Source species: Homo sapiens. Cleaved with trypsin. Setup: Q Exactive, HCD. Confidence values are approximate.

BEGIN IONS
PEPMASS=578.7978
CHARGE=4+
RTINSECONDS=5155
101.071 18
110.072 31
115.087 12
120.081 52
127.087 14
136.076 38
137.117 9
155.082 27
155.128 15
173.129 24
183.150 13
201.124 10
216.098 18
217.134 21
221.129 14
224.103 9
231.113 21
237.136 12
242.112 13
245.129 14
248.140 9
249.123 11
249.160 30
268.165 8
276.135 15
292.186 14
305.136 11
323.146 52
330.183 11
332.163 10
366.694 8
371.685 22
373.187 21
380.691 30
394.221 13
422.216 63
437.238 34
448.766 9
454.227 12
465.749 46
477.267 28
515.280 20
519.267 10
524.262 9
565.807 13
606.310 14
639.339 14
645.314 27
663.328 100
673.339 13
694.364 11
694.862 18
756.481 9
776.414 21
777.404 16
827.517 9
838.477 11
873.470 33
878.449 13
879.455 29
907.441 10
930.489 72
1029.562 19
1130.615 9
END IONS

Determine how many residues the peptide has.
It has 23 residues.

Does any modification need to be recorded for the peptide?
Yes, the following: a heavy SILAC label on K23.

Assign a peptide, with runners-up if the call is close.
GQHVPGSPFQFTVGPLGEGGAHK[+8.0142] (almost certain, 99%)

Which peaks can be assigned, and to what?
Imm-Q at 101.07; Imm-H at 110.07; Imm-F at 120.08; int(PG-CO) at 127.09; y1-H2O at 137.12; int(PG) at 155.08; y1 at 155.13; int(TV-CO) at 173.13; int(TV) at 201.12; int(PF-CO) at 217.13; int(FT-CO) at 221.13; int(PGS-H2O) at 224.10; int(FT-H2O) at 231.11; int(HV) at 237.14; int(PGS) at 242.11; int(PF) at 245.13; int(FQ-CO) at 248.14; int(FT) at 249.12; int(GPL) at 268.17; int(FQ) at 276.14; y2 at 292.19; b3-H2O at 305.14; b3 at 323.15; b7++ at 332.16; b8-H2O++ at 371.69; int(PFQ) at 373.19; b8++ at 380.69; a4 at 394.22; b4 at 422.22; y9++ at 437.24; b9++ at 454.23; y10++ at 465.75; y5 at 477.27; y11++ at 515.28; b5 at 519.27; y12++ at 565.81; y6 at 606.31; y13++ at 639.34; b7-H2O at 645.31; b7 at 663.33; y14-H2O++ at 694.36; y14-NH3++ at 694.86; y8 at 776.41; y9 at 873.47; a9 at 879.46; b9 at 907.44; y10 at 930.49; y11 at 1029.56; y12 at 1130.62

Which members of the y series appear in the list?
y1, y2, y5, y6, y8, y9, y10, y11, y12 and y13.

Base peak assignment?
For m/z 663.328, the assignment is b7: the first 7 residues (GQHVPGS), charge 1+.

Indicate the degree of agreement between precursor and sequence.
theoretical_mz=578.7970; error=+1.4 ppm.

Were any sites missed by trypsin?
Zero.